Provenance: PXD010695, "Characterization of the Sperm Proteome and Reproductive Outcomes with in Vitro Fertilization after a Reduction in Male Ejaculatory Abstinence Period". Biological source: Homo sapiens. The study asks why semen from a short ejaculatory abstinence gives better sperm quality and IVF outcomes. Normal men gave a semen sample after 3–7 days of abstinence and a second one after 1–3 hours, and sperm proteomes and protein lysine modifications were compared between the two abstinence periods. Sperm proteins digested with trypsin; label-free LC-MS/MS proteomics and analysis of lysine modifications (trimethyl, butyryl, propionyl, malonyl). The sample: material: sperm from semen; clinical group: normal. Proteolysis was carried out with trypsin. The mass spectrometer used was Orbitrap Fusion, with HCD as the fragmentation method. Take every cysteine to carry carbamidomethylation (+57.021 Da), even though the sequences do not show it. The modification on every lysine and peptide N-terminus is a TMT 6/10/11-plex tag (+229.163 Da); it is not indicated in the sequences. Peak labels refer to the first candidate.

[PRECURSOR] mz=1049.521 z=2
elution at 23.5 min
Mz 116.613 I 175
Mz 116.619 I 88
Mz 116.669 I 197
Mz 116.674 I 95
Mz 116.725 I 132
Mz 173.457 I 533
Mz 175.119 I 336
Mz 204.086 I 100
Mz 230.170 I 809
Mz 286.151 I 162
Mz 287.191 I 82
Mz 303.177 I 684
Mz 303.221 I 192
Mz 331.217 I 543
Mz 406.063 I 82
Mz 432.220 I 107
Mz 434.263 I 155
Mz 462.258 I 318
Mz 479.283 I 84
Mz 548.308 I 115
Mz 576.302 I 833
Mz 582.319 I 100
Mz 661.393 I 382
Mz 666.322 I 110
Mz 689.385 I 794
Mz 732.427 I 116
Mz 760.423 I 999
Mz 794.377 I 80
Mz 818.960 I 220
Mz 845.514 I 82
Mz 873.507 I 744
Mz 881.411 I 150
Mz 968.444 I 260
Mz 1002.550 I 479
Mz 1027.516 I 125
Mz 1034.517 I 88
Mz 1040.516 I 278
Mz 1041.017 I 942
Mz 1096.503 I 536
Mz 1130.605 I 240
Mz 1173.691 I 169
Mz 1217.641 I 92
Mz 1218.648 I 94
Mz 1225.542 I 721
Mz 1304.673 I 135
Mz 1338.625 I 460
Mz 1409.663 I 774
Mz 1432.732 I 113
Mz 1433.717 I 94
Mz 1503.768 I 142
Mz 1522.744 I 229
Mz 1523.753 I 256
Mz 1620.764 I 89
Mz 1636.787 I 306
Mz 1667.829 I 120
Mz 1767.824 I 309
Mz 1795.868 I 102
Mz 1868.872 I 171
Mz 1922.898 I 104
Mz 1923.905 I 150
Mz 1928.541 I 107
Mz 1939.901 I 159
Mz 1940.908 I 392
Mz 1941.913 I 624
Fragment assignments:
175.12,y1
230.17,whole tag
286.15,y2-NH3
303.18,y2
303.22,a1
331.22,b1
432.22,y3
434.26,a2
462.26,b2
548.31,a3
576.30,b3
661.39,a4
666.32,y5
689.39,b4
732.43,a5
760.42,b5
794.38,y6
845.51,a6
873.51,b6
881.41,y7
968.44,y8
1002.55,b7
1040.52,precursor-H2O++
1041.02,precursor-NH3++
1096.50,y9
1130.61,b8
1217.64,b9
1218.65,b9 iso1
1225.54,y10
1304.67,b10
1338.63,y11
1409.66,y12
1432.73,b11
1503.77,b12
1522.74,y13
1523.75,y13 iso1
1636.79,y14
1767.82,y15
1795.87,b14
Sequences that fit:
1. TMNLAIEQSSQAYEQR	0.99
Modifications: only the fixed ones
Theoretical neutral mass: 2097.0364 Da
Explained intensity: 77%
Bond coverage: 15 of 15
Species: Homo sapiens
Precursor neutral mass: 2097.027 Da
Order taken from the database: none